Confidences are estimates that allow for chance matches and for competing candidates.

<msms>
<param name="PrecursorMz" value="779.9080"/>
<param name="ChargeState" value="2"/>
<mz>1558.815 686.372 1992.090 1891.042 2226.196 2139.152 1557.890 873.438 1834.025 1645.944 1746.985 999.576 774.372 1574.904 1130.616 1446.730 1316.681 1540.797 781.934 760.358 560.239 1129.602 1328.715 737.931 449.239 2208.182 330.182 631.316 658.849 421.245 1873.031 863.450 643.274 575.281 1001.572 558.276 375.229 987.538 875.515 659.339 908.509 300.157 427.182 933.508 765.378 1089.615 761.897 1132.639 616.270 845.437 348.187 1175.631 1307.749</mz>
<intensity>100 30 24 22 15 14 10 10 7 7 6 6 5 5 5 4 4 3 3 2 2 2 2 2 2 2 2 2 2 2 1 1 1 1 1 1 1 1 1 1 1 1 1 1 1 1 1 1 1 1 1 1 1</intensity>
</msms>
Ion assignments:
y3 375.229
y6 686.372
y8 999.576
y9 1130.616
y11 1316.681
y11++ 658.849
b3 300.157
b5 560.239
b6 774.372
b7 873.438
precursor 1558.815
Rank 1: IEGEMK[hydroxyisobutyryl]VPDVDIK, probability 0.90
Mods: hydroxyisobutyrylation on K6 | Formula: C68H115N15O24S | Mass error: +3.5 ppm | Intensity explained: 50% | Bonds covered: 7 of 12 | Protein's organism: Mus musculus | Measured neutral mass: 1557.801 Da

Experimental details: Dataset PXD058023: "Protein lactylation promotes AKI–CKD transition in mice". organism=Mus musculus. The sample: material: kidney. Digest: trypsin. What were the spectra measured on? timsTOF Pro. Processing: isotope clusters collapsed and converted to charge 1; other peaks left as measured.